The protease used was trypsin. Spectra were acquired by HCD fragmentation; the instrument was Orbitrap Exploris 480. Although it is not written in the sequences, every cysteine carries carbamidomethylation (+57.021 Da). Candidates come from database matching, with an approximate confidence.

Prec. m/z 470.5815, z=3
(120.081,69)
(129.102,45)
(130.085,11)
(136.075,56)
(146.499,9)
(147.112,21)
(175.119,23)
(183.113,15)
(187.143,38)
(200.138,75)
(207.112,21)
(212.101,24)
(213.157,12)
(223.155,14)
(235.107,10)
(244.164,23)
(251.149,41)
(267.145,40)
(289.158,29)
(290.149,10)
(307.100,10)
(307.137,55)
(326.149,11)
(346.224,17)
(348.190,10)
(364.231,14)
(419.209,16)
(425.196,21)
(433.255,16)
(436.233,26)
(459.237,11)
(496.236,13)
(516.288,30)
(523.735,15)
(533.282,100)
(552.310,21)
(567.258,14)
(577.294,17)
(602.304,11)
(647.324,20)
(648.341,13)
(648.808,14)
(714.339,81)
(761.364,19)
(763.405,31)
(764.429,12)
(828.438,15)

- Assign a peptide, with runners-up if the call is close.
  HLLSTPNNPFNR (prob. 0.99)

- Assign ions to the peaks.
  imm. F: 120.08
y1: 175.12
int PN: 212.10
a2: 223.16
b2: 251.15
y4 2+: 267.15
y2: 289.16
b3-H2O: 346.22
b3: 364.23
y3-NH3: 419.21
b4-H2O: 433.26
y3: 436.23
y4: 533.28
b5: 552.31
y5: 647.32
y6: 761.36
b7: 763.41

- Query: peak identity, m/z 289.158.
  m/z 289.158 corresponds to y2, i.e. the last 2 residues (NR), charge 1+.

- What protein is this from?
  Ubiquitin conjugation factor E4 ufd-2 (ufd-2, Q09349), residues 943 to 954.

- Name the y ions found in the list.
  y1, y2, y3, y4, y5 and y6.